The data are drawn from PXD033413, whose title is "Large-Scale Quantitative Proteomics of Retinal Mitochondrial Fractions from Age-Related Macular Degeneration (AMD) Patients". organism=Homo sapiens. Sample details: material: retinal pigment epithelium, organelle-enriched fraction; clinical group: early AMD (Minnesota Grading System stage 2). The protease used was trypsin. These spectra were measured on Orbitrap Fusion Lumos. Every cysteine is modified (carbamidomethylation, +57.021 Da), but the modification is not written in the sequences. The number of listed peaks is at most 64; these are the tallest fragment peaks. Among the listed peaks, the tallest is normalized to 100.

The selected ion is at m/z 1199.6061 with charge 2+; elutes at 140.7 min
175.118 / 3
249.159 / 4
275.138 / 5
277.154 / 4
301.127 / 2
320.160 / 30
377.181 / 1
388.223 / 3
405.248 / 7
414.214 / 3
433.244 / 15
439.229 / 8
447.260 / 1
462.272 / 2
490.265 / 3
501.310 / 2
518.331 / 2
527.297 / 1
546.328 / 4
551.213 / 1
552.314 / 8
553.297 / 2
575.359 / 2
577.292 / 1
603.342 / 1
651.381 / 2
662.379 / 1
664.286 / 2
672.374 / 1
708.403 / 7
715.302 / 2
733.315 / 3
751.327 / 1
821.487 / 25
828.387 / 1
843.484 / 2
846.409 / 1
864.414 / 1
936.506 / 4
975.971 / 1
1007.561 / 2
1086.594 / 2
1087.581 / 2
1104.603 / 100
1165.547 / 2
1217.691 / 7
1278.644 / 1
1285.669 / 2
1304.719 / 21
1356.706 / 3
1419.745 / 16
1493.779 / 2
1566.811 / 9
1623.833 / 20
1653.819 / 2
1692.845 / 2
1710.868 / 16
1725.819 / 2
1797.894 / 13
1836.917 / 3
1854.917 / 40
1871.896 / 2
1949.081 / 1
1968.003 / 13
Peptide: NWLLFACHATNEVAQLIQGGR 90%
Calculated monoisotopic mass: 2397.2012 Da | Explained intensity: 16% | Bond coverage: 8 of 20 | Protein match: Mitochondrial pyruvate carrier 1 (MPC1, Q9Y5U8) | Location: 77-97 | Species: Homo sapiens | Stretches of unproven order: N1-W2, F5-A6, T10-G20
What each peak is:
y1 175.118
y12 1285.669
y13 1356.706
y14 1493.779
y15 1653.819
y17 1871.896
b2 301.127
b3 414.214
b4 527.297
y17-NH3 1854.917
y18-NH3 1968.003